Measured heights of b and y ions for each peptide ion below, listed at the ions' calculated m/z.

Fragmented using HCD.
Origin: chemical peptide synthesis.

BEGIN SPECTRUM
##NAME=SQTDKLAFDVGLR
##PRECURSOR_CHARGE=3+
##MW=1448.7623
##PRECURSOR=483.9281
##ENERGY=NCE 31
peak_mz | I(rel) | assignment
890.509 | 0.44 | y8
777.425 | 0.97 | y7
744.389 | 0.14 | b7
706.388 | 0.74 | y6
673.352 | 0.25 | b6
617.843 | 0.60 | y11²⁺
559.320 | 1.00 | y5
509.806 | 0.22 | y9²⁺
444.293 | 0.90 | y4
345.224 | 0.75 | y3
288.203 | 0.21 | y2
216.098 | 0.47 | b2
175.119 | 0.60 | y1
END SPECTRUM

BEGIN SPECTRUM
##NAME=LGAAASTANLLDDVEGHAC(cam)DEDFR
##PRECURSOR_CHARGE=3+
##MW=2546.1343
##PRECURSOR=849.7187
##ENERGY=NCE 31
peak_mz | I(rel) | assignment
1677.681 | 0.11 | y14
1564.597 | 0.23 | y13
1449.570 | 0.11 | y12
1334.543 | 0.11 | y11
1235.475 | 0.29 | y10
1217.532 | 0.09 | y23²⁺
1153.503 | 0.13 | y21²⁺
1117.985 | 0.30 | y20²⁺
1106.432 | 0.33 | y9
1082.466 | 0.49 | y19²⁺
1049.411 | 0.14 | y8
1038.950 | 0.32 | y18²⁺
988.426 | 0.31 | y17²⁺
952.908 | 0.36 | y16²⁺
912.352 | 0.29 | y7
895.886 | 0.22 | y15²⁺
870.468 | 0.03 | b10
841.315 | 0.17 | y6
839.344 | 0.43 | y14²⁺
818.402 | 0.02 | b17²⁺
782.802 | 0.21 | y13²⁺
757.384 | 0.04 | b9
725.289 | 0.11 | y12²⁺
681.284 | 0.07 | y5
667.775 | 0.08 | y11²⁺
618.241 | 0.04 | y10²⁺
566.257 | 0.20 | y4
553.720 | 0.09 | y9²⁺
525.209 | 0.05 | y8²⁺
471.256 | 0.03 | b6
437.214 | 0.08 | y3
384.224 | 0.15 | b5
322.187 | 1.00 | y2
313.187 | 0.34 | b4
242.150 | 0.75 | b3
175.119 | 0.11 | y1
171.113 | 0.46 | b2
END SPECTRUM

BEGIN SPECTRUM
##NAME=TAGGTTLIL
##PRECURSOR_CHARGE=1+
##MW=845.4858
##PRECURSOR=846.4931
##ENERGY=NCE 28
peak_mz | I(rel) | assignment
715.398 | 0.51 | b8
674.408 | 0.03 | y7
602.314 | 1.00 | b7
489.230 | 0.27 | b6
459.318 | 0.04 | y4
388.183 | 0.25 | b5
358.270 | 0.03 | y3
287.135 | 0.14 | b4
245.186 | 0.13 | y2
230.114 | 0.02 | b3
173.092 | 0.03 | b2
END SPECTRUM

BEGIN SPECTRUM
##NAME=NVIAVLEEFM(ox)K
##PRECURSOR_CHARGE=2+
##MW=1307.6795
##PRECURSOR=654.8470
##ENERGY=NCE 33
peak_mz | I(rel) | assignment
1194.644 | 0.01 | y10
1095.575 | 0.25 | y9
982.491 | 0.31 | y8
911.454 | 0.18 | y7
868.477 | 0.01 | b8
812.386 | 0.25 | y6
739.435 | 0.01 | b7
699.302 | 0.16 | y5
610.392 | 0.01 | b6
570.259 | 0.13 | y4
548.291 | 0.01 | y9²⁺
497.308 | 0.06 | b5
456.231 | 0.01 | y7²⁺
441.217 | 0.16 | y3
406.697 | 0.01 | y6²⁺
398.240 | 0.22 | b4
327.203 | 0.42 | b3
294.148 | 0.12 | y2
214.119 | 1.00 | b2
147.113 | 0.04 | y1
END SPECTRUM

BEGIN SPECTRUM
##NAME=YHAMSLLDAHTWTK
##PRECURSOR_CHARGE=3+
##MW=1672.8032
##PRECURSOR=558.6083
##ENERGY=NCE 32
peak_mz | I(rel) | assignment
1302.651 | 0.01 | y11
1171.611 | 0.11 | y10
1139.530 | 0.01 | b10
1084.579 | 0.05 | y9
1002.471 | 0.03 | b9
971.495 | 0.18 | y8
931.434 | 0.07 | b8
858.410 | 0.33 | y7
816.407 | 0.03 | b7
764.356 | 0.01 | b13²⁺
755.877 | 0.05 | y13²⁺
743.383 | 0.15 | y6
713.832 | 0.01 | b12²⁺
703.323 | 0.17 | b6
687.348 | 0.22 | y12²⁺
672.346 | 0.17 | y5
651.829 | 0.11 | y11²⁺
620.793 | 0.04 | b11²⁺
590.239 | 0.11 | b5
586.309 | 0.15 | y10²⁺
570.269 | 0.03 | b10²⁺
542.793 | 0.05 | y9²⁺
535.287 | 0.24 | y4
503.207 | 0.05 | b4
486.251 | 0.10 | y8²⁺
466.221 | 0.01 | b8²⁺
434.240 | 0.11 | y3
429.709 | 0.09 | y7²⁺
408.707 | 0.01 | b7²⁺
372.195 | 0.14 | y6²⁺
372.167 | 0.16 | b3
352.165 | 0.01 | b6²⁺
336.677 | 0.17 | y5²⁺
301.130 | 1.00 | b2
295.623 | 0.01 | b5²⁺
248.160 | 0.13 | y2
147.113 | 0.16 | y1
END SPECTRUM

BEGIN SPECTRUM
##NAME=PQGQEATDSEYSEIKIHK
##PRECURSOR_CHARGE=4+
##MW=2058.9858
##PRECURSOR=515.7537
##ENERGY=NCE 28
peak_mz | I(rel) | assignment
854.509 | 0.12 | y7
832.376 | 0.13 | b15²⁺
767.477 | 0.10 | y6
760.883 | 0.16 | y13²⁺
725.365 | 1.00 | y12²⁺
674.841 | 0.94 | y11²⁺
638.634 | 0.19 | b17³⁺
617.327 | 0.78 | y10²⁺
573.811 | 0.24 | y9²⁺
540.241 | 0.97 | b5
525.351 | 0.11 | y4
509.290 | 0.23 | y8²⁺
483.912 | 0.10 | y12³⁺
411.199 | 0.37 | b4
397.256 | 0.08 | y3
319.721 | 0.06 | y5²⁺
284.172 | 0.13 | y2
283.140 | 0.10 | b3
226.119 | 0.15 | b2
147.113 | 0.26 | y1
END SPECTRUM

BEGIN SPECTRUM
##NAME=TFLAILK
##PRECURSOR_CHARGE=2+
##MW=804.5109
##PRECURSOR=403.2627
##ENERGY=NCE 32
peak_mz | I(rel) | assignment
704.471 | 0.18 | y6
557.402 | 1.00 | y5
444.318 | 0.52 | y4
433.245 | 0.04 | b4
373.281 | 0.28 | y3
362.207 | 0.07 | b3
352.739 | 0.01 | y6²⁺
279.205 | 0.01 | y5²⁺
260.197 | 0.86 | y2
249.123 | 0.42 | b2
147.113 | 0.40 | y1
END SPECTRUM

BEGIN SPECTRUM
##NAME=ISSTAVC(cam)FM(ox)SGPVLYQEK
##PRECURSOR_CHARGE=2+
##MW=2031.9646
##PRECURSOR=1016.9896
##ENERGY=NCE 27
peak_mz | I(rel) | assignment
1644.776 | 0.11 | y14
1573.739 | 0.36 | y13
1474.671 | 1.00 | y12
1466.702 | 0.04 | b14
1353.618 | 0.10 | b13
1314.640 | 0.50 | y11
1167.571 | 0.37 | y10
1020.536 | 0.43 | y9
933.504 | 0.36 | y8
876.483 | 0.24 | y7
787.373 | 0.05 | y13²⁺
737.839 | 0.14 | y12²⁺
680.361 | 0.59 | y5
567.277 | 0.64 | y4
559.309 | 0.19 | b6
460.240 | 0.18 | b5
404.214 | 0.32 | y3
276.155 | 0.15 | y2
201.123 | 0.06 | b2
147.113 | 0.03 | y1
END SPECTRUM

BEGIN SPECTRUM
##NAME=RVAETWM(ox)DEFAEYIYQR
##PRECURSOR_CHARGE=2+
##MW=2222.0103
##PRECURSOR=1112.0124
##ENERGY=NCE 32
peak_mz | I(rel) | assignment
1481.637 | 0.15 | b12
1218.579 | 0.90 | y9
1089.536 | 0.28 | y8
1005.446 | 0.35 | b8
942.468 | 0.80 | y7
743.383 | 0.48 | b6
742.388 | 0.55 | y5
741.322 | 0.12 | b12²⁺
641.282 | 0.10 | b10²⁺
557.304 | 0.12 | b5
466.241 | 0.21 | y3
456.257 | 0.52 | b4
303.178 | 0.10 | y2
175.119 | 1.00 | y1
END SPECTRUM

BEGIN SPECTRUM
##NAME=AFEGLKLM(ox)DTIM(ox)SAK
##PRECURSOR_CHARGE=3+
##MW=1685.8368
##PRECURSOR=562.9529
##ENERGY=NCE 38
peak_mz | I(rel) | assignment
1169.590 | 0.04 | y10
1041.495 | 0.21 | y9
928.411 | 0.19 | y8
808.407 | 0.02 | y14²⁺
781.376 | 0.23 | y7
734.873 | 0.12 | y13²⁺
670.352 | 0.33 | y12²⁺
666.349 | 0.21 | y6
641.841 | 0.06 | y11²⁺
585.299 | 0.37 | y10²⁺
565.301 | 0.16 | y5
518.261 | 0.03 | b5
452.217 | 0.43 | y4
405.177 | 0.02 | b4
348.155 | 0.06 | b3
305.182 | 0.63 | y3
219.113 | 1.00 | b2
218.150 | 0.35 | y2
147.113 | 0.60 | y1
END SPECTRUM

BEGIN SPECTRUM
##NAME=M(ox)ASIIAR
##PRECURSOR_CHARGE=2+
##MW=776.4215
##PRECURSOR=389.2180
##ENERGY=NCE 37
peak_mz | I(rel) | assignment
630.393 | 0.22 | y6
559.356 | 0.60 | y5
472.324 | 0.35 | y4
359.240 | 0.68 | y3
306.112 | 0.06 | b3
246.156 | 0.53 | y2
219.080 | 0.29 | b2
175.119 | 1.00 | y1
END SPECTRUM

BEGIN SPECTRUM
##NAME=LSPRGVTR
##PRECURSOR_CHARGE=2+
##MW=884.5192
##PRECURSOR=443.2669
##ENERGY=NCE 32
peak_mz | I(rel) | assignment
711.415 | 0.20 | b7
610.367 | 0.10 | b6
432.257 | 0.37 | y4
386.725 | 0.28 | y7²⁺
343.209 | 0.57 | y6²⁺
201.123 | 0.29 | b2
175.119 | 1.00 | y1
END SPECTRUM